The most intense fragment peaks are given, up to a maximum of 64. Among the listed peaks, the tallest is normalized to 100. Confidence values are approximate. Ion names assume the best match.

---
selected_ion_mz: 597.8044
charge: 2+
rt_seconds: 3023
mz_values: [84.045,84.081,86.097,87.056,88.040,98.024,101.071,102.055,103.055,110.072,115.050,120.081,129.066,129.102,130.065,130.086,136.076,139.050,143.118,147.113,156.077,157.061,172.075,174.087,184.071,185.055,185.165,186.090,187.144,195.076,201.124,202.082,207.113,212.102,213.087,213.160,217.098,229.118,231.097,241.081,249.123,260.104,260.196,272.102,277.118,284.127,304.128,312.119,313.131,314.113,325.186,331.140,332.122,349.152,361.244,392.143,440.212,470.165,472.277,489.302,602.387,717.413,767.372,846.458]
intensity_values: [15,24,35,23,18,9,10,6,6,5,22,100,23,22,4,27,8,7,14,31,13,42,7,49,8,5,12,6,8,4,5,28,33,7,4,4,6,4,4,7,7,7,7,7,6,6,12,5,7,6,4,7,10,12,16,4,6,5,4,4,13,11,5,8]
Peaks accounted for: 147.113 [y1 +K]; 260.196 [y2 +I]; 361.244 [y3 +T]; 489.302 [y4 +Q]; 602.387 [y5 +L]; 717.413 [y6 +D]; 846.458 [y7 +E]; 202.082 [b2 +NS]; 349.152 [b3 +F]; 129.102 [y1-H2O]; 130.086 [y1-NH3]; 472.277 [y4-NH3]; 184.071 [b2-H2O]; 185.055 [b2-NH3]; 331.140 [b3-H2O]; 332.122 [b3-NH3]; 87.056 [a1]; 174.087 [a2]; 201.124 [int DL-CO]; 229.118 [int DL]; 249.123 [int FE-CO]; 277.118 [int FE]; 392.143 [int FED]; 84.045 [Imm-E-H2O]; 84.081 [Imm-K-NH3]; 86.097 [Imm-L/I]; 88.040 [Imm-D]; 101.071 [Imm-Q]; 102.055 [Imm-E]; 120.081 [Imm-F]
Hits:
1. NSFEDLQTIK	99%
Modifications: none; Formula: C52H83N13O19; Calculated mass: 1193.5928 Da; Mass error: +1.2 ppm; Share of listed intensity explained: 61%; Cleavages seen: 8 of 9; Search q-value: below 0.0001; Source protein: 3-hexulose-6-phosphate synthase (hxlA, A0A0B6AQ35); Position in protein: 145-154

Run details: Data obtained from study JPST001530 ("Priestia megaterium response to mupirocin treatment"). The sample was obtained from Priestia megaterium NBRC 15308 = ATCC 14581. Sample conditions: strain: NBRC 15308 (ATCC 14581). Protease used: trypsin. Instrument = Q Exactive.